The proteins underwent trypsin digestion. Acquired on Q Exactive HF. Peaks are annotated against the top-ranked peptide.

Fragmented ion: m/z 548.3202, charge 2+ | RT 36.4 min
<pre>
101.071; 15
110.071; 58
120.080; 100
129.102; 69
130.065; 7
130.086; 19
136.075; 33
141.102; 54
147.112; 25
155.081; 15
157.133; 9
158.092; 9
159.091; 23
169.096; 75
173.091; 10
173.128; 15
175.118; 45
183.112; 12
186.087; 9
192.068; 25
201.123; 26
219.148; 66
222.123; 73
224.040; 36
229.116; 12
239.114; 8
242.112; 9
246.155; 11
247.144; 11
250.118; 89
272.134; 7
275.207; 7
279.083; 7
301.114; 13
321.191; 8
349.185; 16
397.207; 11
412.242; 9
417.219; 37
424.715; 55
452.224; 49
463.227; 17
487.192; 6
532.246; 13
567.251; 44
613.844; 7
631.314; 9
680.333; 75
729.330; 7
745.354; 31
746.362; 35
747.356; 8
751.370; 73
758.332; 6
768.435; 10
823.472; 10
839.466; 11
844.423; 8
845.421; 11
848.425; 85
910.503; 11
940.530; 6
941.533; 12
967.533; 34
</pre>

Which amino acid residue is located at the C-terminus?
Arginine, i.e. R.

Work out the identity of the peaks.
120.080 is Imm-F, 158.092 is y1-NH3, 169.096 is b2-NH3, 175.118 is y1, 768.435 is y6, 839.466 is y7, 910.503 is y8, 967.533 is y9

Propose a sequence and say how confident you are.
KGAASFFIVR
Probability correct: 99%
Further peaks fit a co-eluting peptide: VFPAIDYNR [z=2] - 247.144 is b2, 452.224 is y3, 567.251 is y4, 680.333 is y5, 751.370 is y6, 848.425 is y7